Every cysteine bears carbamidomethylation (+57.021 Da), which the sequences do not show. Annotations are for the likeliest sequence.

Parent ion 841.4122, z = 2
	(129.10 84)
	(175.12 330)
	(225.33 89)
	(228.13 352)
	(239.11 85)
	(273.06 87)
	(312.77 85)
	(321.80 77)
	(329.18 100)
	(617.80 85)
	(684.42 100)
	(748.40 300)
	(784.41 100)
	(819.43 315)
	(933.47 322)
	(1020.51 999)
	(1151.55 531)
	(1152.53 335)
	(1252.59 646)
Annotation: 175.12 (y1 +R); 748.40 (y7); 819.43 (y8 +A); 933.47 (y9 +N); 1020.51 (y10 +S); 1151.55 (y11 +M); 1252.59 (y12 +T); 228.13 (b2 +LN); 329.18 (b3 +T)
Ranked matches: {"LNTTTMSNATANSSIR": 0.99}
Molecular formula: C66H116N22O27S
Theoretical neutral mass: 1680.8101 Da
Bonds covered: 9 of 15
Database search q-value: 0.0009
Protein match: Protein regulator of cytokinesis 1 (PRC1, O43663)
Organism: Homo sapiens
Precursor neutral mass: 1680.810 Da

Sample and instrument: organism=Homo sapiens. Experimental condition: strain: MCF7; material: whole cell lysate; extract: affinity pull-down on immobilised UNC0965 (biotinylated UNC0638). The peptides result from digestion with trypsin. The mass spectrometer used for acquisition was Q Exactive. Fragment m/z values are singly charged equivalents where a charge could be assigned, and as recorded otherwise.